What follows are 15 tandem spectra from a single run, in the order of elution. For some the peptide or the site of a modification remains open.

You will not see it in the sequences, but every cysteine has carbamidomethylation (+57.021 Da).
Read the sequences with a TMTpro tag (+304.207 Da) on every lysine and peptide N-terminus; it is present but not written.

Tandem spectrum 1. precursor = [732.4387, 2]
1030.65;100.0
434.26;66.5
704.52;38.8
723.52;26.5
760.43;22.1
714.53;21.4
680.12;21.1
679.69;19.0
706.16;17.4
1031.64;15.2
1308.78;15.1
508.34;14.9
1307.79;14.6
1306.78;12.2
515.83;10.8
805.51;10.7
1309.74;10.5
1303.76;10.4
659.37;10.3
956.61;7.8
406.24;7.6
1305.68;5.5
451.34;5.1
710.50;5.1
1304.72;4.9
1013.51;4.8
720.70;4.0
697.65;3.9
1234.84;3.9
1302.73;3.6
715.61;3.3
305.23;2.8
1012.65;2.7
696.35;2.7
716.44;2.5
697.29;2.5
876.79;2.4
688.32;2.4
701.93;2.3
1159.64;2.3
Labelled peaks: 451.34 y1; 508.34 y2; 704.52 y4; 805.51 y5; 1030.65 y8; 515.83 y8^2+; 434.26 b1; 659.37 b4; 760.43 b5; 956.61 b7; 1012.65 y8-18; 406.24 a1; 723.52 prec-18^2+; 1031.64 y8 M+1
Ranking:
1. EPGATPVGK | firm

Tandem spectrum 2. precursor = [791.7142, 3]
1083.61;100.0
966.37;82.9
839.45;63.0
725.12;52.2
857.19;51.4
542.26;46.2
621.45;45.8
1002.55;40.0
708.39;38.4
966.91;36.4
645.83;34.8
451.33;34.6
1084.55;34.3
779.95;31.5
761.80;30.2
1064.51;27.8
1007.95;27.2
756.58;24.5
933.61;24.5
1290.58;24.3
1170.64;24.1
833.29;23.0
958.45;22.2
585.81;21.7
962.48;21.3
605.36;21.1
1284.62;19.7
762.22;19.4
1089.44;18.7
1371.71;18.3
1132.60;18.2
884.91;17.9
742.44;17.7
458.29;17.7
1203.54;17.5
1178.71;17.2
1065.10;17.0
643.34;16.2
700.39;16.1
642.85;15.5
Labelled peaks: 458.29 y4; 605.36 y5; 742.44 y6; 1083.61 y9; 542.26 y9^2+; 1170.64 y10; 585.81 y10^2+; 1284.62 y11; 642.85 y11^2+; 1371.71 y12; 833.29 y14^2+; 708.39 b4; 839.45 b5; 1002.55 b6; 1089.44 b7; 1203.54 b8; 1290.58 b9; 645.83 b9^2+; 884.91 b13^2+; 958.45 b14^2+; 1007.95 b15^2+; 1064.51 b16^2+; 1084.55 y9 M+1
Ranking:
1. AATCMYSNSPDEHFVIAR | firm

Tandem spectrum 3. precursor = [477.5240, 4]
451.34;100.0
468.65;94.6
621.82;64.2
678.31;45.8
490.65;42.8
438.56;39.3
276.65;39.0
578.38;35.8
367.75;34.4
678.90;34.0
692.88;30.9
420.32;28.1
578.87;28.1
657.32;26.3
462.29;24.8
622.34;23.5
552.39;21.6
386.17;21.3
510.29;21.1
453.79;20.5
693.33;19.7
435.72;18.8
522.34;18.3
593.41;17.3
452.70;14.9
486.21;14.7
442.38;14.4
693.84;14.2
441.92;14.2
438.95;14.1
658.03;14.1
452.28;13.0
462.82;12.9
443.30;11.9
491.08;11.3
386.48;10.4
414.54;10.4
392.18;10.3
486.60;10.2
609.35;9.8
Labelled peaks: 451.34 y1; 552.39 y2; 462.82 y6^2+; 420.32 b1; 578.38 b8^2+; 621.82 b9^2+; 678.31 b10^2+; 452.28 y1 M+1
Ranking:
1. DLAEHIGDSLTK | firm

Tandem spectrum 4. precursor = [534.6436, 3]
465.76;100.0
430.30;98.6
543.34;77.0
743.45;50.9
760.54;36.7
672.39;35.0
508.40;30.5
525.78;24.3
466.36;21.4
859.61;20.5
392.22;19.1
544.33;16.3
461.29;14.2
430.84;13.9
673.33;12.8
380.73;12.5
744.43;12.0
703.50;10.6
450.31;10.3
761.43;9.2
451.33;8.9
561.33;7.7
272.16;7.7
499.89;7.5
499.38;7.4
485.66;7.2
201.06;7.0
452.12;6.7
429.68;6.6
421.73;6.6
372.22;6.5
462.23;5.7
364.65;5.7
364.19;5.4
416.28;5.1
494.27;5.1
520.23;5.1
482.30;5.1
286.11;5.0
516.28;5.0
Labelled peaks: 543.34 y5; 272.16 y5^2+; 672.39 y6; 743.45 y7; 372.22 y7^2+; 450.31 y9^2+; 703.50 b4; 760.54 b5; 380.73 b5^2+; 859.61 b6; 430.30 b6^2+; 465.76 b7^2+; 544.33 y5 M+1; 673.33 y6 M+1; 744.43 y7 M+1; 761.43 b5 M+1
Ranking:
1. VDALGVAEPSIAR | good

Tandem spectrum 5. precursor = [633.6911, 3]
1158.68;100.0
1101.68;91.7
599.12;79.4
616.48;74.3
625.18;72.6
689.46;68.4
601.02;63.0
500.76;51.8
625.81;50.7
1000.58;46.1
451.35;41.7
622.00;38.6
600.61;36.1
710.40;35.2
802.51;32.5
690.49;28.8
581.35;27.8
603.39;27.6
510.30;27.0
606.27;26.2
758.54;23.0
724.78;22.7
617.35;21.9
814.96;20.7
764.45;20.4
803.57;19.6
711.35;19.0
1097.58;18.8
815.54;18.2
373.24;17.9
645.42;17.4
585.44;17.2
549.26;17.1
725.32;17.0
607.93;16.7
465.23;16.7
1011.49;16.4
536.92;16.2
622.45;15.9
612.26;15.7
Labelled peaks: 373.24 y3; 510.30 y4; 581.35 y5; 710.40 y6; 1097.58 y11; 549.26 y11^2+; 606.27 y12^2+; 689.46 b4; 802.51 b5; 536.92 b9-18^2+; 690.49 b4 M+1; 711.35 y6 M+1; 803.57 b5 M+1
Ranking:
1. LGTILSGGSVEAHTPR | good

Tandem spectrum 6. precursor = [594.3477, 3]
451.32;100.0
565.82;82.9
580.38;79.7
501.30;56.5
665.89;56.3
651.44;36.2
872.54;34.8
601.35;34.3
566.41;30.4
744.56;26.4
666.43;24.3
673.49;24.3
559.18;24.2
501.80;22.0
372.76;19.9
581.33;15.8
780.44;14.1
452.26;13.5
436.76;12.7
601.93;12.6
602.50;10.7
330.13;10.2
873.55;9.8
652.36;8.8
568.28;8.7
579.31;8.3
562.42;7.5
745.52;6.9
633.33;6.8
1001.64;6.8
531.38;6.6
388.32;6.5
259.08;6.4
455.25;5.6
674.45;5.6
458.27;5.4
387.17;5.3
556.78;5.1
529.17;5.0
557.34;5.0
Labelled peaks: 451.32 y1; 580.38 y2; 651.44 y3; 780.44 y4; 455.25 y5^2+; 531.38 b2; 673.49 b4; 744.56 b5; 372.76 b5^2+; 872.54 b6; 436.76 b6^2+; 1001.64 b7; 501.30 b7^2+; 565.82 b8^2+; 601.35 b9^2+; 665.89 b10^2+; 562.42 y2-18; 633.33 y3-18; 556.78 b8-18^2+; 452.26 y1 M+1; 581.33 y2 M+1; 652.36 y3 M+1; 674.45 b4 M+1; 745.52 b5 M+1; 873.55 b6 M+1
Ranking:
1. LLAAAQEEAEK | firm

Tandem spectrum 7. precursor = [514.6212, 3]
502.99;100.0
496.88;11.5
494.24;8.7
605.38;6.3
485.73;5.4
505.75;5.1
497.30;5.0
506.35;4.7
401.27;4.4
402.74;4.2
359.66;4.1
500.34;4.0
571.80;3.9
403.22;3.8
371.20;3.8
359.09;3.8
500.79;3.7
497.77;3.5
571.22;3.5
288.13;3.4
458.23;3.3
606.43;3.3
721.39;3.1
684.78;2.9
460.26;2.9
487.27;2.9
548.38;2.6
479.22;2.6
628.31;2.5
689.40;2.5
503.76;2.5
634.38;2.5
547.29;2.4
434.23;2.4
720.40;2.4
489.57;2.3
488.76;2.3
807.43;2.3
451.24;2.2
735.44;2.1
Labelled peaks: 288.13 y2; 401.27 y3; 548.38 y4; 605.38 y5; 720.40 y6; 807.43 y7; 434.23 b1; 547.29 b2; 634.38 b3; 735.44 b4
Ranking:
1. ELSTSDGFILR | good

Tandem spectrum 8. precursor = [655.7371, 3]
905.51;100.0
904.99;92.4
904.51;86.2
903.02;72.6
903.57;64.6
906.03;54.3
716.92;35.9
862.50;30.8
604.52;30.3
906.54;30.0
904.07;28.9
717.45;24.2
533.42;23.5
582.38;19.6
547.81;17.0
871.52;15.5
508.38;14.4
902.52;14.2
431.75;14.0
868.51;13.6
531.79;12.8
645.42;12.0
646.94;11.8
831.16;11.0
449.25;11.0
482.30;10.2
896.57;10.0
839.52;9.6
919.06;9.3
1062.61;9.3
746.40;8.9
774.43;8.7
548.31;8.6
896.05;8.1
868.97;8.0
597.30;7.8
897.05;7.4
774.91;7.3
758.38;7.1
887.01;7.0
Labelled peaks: 645.42 y6; 758.38 y7; 871.52 y8; 716.92 y10^2+; 774.43 y11^2+; 533.42 b2; 547.81 b4^2+; 604.52 b5^2+; 746.40 b8^2+; 839.52 b10^2+; 896.05 b11^2+; 887.01 b11-18^2+
Ranking:
1. LDKELIGNVSLR | firm

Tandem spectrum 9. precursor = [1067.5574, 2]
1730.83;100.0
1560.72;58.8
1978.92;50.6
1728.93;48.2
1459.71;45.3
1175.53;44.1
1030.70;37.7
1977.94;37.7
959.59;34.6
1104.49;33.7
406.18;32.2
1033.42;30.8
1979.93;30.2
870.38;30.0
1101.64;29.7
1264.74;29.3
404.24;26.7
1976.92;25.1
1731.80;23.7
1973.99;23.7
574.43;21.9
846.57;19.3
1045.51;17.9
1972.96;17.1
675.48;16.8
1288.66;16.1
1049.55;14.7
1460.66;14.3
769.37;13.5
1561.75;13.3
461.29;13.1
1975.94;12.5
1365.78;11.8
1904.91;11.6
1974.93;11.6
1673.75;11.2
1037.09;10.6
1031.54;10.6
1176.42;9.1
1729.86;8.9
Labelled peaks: 406.18 y4; 769.37 y7; 870.38 y8; 1033.42 y9; 1104.49 y10; 1175.53 y11; 1288.66 y12; 1459.71 y14; 1560.72 y15; 1673.75 y16; 1730.83 y17; 404.24 b1; 461.29 b2; 574.43 b3; 675.48 b4; 846.57 b6; 959.59 b7; 1030.70 b8; 1101.64 b9; 1264.74 b10; 1365.78 b11; 1728.93 b14; 1031.54 b8 M+1; 1176.42 y11 M+1; 1460.66 y14 M+1; 1561.75 y15 M+1; 1729.86 b14 M+1; 1731.80 y17 M+1
Ranking:
1. VGLTGNLAAYTFTDSSGR | firm

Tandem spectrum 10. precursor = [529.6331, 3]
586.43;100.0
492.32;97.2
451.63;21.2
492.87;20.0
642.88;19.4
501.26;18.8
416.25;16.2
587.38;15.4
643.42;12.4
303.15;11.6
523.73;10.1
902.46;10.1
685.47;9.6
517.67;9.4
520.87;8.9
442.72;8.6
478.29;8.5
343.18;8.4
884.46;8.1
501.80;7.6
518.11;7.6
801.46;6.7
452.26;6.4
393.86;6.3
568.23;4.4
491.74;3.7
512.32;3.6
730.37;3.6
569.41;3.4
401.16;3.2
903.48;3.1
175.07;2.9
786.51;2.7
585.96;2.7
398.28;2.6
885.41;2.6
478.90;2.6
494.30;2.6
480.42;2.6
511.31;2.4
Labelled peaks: 175.07 y1; 303.15 y2; 416.25 y3; 685.47 y6; 343.18 y6^2+; 786.51 y7; 393.86 y7^2+; 730.37 b3; 801.46 b4; 902.46 b5; 451.63 b5^2+; 501.26 b6^2+; 642.88 b9^2+; 398.28 y3-18; 511.31 y4-18; 512.32 y4-17; 884.46 b5-18; 442.72 b5-18^2+; 492.32 b6-18^2+; 520.87 b7-18^2+; 586.43 y5 or b8^2+; 523.73 prec-18^3+; 885.41 b5-18 M+1; 903.48 b5 M+1
Ranking:
1. YFDATVGLLQR | firm

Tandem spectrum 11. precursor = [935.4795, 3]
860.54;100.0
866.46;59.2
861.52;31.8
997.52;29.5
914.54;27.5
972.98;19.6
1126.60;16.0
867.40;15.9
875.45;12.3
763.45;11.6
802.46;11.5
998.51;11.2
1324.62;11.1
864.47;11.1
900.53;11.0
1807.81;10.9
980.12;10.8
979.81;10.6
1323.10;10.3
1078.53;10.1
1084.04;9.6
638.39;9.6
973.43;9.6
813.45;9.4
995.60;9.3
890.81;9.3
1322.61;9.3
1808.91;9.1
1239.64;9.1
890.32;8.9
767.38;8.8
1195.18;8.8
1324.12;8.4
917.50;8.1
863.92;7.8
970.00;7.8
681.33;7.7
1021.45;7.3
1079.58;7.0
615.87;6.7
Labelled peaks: 763.45 y7; 860.54 y8; 997.52 y9; 1126.60 y10; 1239.64 y11; 813.45 y14^2+; 863.92 y15^2+; 970.00 y17^2+; 1084.04 y19^2+; 638.39 b3; 767.38 b4; 866.46 b5; 1078.53 b7; 1807.81 b13; 972.98 b14^2+; 1021.45 b15^2+; 1322.61 b9-17; 861.52 y8 M+1; 867.40 b5 M+1; 998.51 y9 M+1; 1079.58 b7 M+1; 1808.91 b13 M+1
Ranking:
1. FADEVPDTCLLLEHPPVYTAGR | good

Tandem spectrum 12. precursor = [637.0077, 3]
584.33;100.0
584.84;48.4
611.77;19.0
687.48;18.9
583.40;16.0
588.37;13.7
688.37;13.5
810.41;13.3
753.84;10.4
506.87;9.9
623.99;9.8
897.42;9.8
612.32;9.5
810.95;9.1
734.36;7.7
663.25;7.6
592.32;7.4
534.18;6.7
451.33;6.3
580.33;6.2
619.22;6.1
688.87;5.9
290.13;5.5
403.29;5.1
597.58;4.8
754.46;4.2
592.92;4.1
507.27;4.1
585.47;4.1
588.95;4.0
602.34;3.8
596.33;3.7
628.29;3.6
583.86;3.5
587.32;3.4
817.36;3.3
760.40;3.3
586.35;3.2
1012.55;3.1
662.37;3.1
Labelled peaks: 290.13 y2; 403.29 y3; 534.18 y4; 663.25 y5; 734.36 y6; 897.42 y7; 611.77 y10^2+; 662.37 y11^2+; 687.48 b4; 1012.55 b7; 506.87 b7^2+; 588.37 b8^2+; 623.99 b9^2+; 753.84 b11^2+; 810.41 b12^2+
Ranking:
1. PIATPEVYAEMLDR | firm

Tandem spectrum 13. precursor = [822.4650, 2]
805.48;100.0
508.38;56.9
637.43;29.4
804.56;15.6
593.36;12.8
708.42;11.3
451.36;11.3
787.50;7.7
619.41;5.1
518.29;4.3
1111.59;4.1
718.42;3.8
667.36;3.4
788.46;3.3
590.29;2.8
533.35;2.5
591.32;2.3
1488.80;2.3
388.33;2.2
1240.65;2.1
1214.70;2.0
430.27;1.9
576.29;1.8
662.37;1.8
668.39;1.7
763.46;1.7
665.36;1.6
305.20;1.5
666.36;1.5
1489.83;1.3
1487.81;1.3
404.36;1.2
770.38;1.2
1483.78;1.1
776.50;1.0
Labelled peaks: 430.27 y4; 1111.59 y11; 1240.65 y12; 533.35 b2; 1214.70 b9
Ranking:
1. VEPGEGLLDALAR | tentative

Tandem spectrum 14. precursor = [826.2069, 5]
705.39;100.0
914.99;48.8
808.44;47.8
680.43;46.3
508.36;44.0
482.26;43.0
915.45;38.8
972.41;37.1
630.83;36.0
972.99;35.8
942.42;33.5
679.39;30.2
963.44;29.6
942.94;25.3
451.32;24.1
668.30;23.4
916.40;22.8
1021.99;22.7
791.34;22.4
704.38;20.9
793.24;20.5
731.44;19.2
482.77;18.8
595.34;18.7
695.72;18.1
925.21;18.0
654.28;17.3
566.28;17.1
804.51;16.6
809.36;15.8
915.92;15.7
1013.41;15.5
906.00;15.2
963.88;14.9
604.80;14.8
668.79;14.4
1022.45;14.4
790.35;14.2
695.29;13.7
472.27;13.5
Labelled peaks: 451.32 y1; 508.36 y2; 963.44 y7; 482.26 y7^2+; 668.30 y10^2+; 790.35 b5; 791.34 y5-18
Ranking:
1. LDEAGFTTSVQEFTAGGDTGYNLIADWPGGDEGK | tentative

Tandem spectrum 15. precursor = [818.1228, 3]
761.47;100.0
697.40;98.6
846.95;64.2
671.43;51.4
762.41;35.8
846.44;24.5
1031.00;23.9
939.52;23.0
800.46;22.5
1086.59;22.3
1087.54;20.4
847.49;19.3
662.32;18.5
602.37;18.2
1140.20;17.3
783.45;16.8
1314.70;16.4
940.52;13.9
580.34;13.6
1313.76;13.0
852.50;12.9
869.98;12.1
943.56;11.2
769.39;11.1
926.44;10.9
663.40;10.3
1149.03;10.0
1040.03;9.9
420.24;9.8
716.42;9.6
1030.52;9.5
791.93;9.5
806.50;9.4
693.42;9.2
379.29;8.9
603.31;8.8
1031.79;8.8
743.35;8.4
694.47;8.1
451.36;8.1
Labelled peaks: 602.37 y5; 852.50 y7; 939.52 y8; 1086.59 y9; 1313.76 y12; 846.95 y16^2+; 420.24 b1; 662.32 b3; 761.47 b4; 926.44 b15^2+; 1040.03 b17^2+; 697.40 y6-18; 791.93 b13-18^2+; 603.31 y5 M+1; 663.40 b3 M+1; 762.41 b4 M+1; 940.52 y8 M+1
Ranking:
1. DIEVPPALGGLFSHIVQAER | good

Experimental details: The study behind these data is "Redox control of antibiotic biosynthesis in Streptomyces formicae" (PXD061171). The origin of the sample is Streptomyces formicae. The study examines how the formicamycin biosynthetic gene cluster in Streptomyces formicae is regulated by its pathway-specific regulators, including the redox-sensitive MarR-family repressor ForJ. Whole-cell proteomics compared wild type with a forJ deletion mutant grown on solid medium, using TMT16plex multiplexing with high-pH reversed-phase fractionation. Conditions of this sample: material: whole-cell biomass; medium: SFM agar; time: 5 days growth. Peptides were generated by digestion with trypsin. MS2 spectra: CID, acquired on Orbitrap Eclipse. Expect fragment mass errors of up to 0.5 m/z.